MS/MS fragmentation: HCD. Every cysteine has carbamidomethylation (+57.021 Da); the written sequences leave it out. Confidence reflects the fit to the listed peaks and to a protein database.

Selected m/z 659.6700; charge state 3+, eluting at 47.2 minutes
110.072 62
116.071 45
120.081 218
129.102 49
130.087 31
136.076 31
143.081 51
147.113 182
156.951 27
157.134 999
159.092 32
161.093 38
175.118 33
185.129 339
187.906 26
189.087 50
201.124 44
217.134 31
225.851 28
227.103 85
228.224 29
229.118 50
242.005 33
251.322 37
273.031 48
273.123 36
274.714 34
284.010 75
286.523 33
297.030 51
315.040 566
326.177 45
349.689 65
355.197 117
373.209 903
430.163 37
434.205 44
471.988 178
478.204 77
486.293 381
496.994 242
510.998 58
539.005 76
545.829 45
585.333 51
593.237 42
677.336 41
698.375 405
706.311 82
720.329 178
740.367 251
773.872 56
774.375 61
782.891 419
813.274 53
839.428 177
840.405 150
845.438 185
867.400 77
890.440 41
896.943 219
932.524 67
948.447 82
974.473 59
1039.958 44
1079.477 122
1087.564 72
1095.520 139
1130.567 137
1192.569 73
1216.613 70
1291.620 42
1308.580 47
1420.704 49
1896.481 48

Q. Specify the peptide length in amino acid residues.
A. Peptide length = 17 residues.

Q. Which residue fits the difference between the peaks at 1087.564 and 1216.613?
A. Here the gap is 129.049, a match for glutamate (E) with its residue mass of 129.043.

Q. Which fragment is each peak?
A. 147.113 (y1 +K), 373.209 (y3 +PE), 486.293 (y4 +I), 698.375 (y6 +PD), 349.689 (y6++), 845.438 (y7 +F), 974.473 (y8 +E), 1087.564 (y9 +I), 1216.613 (y10 +E), 677.336 (y11++ +H), 782.891 (y13++ +PN), 840.405 (y14++ +D), 896.943 (y15++ +I), 185.129 (b2 +AI), 890.440 (b8), 129.102 (y1-H2O), 130.087 (y1-NH3), 355.197 (y3-H2O), 773.872 (y13-H2O++), 774.375 (y13-NH3++), 157.134 (a2), 201.124 (int(ID-CO)), 227.103 (int(PE)), 229.118 (int(ID)), 478.204 (int(PNHE)), 720.329 (int(PNHEIE)), 110.072 (Imm-H), 120.081 (Imm-F)

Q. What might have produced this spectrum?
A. {"AIIDPNHEIEFPDIPEK": "almost certain"}